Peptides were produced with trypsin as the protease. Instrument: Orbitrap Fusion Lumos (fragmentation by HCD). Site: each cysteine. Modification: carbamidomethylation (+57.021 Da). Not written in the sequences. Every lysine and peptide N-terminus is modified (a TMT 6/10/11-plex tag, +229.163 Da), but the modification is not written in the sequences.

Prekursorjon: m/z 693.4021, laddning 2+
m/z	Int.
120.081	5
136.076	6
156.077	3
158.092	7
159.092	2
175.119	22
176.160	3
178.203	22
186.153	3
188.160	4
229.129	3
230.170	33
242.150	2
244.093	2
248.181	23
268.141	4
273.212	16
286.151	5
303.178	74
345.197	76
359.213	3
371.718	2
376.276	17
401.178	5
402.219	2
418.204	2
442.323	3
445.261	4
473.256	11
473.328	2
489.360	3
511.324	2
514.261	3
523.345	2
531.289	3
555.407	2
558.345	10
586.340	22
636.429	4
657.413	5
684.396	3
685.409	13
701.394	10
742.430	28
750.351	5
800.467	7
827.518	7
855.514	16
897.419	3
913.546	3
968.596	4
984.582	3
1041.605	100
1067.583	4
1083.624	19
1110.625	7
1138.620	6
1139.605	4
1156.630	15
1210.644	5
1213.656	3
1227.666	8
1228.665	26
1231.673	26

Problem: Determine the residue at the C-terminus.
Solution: R (arginine).

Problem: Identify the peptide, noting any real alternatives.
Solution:
- N[+0.9840]GALVGLLDGAR | 99%

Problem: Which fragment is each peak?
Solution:
* 175.119 = y1
* 303.178 = y3
* 418.204 = y4
* 531.289 = y5
* 701.394 = y7
* 800.467 = y8
* 913.546 = y9
* 984.582 = y10
* 1041.605 = y11
* 345.197 = b1
* 402.219 = b2
* 473.256 = b3
* 586.340 = b4
* 685.409 = b5
* 742.430 = b6
* 855.514 = b7
* 968.596 = b8
* 1083.624 = b9
* 158.092 = y1-NH3
* 229.129 = y2-NH3
* 286.151 = y3-NH3
* 401.178 = y4-NH3
* 514.261 = y5-NH3
* 445.261 = a3
* 558.345 = a4
* 657.413 = a5
* 827.518 = a7
* 684.396 = prec-H2O^2+
* 242.150 = int GAL
* 244.093 = int DGA
* 230.170 = tag ion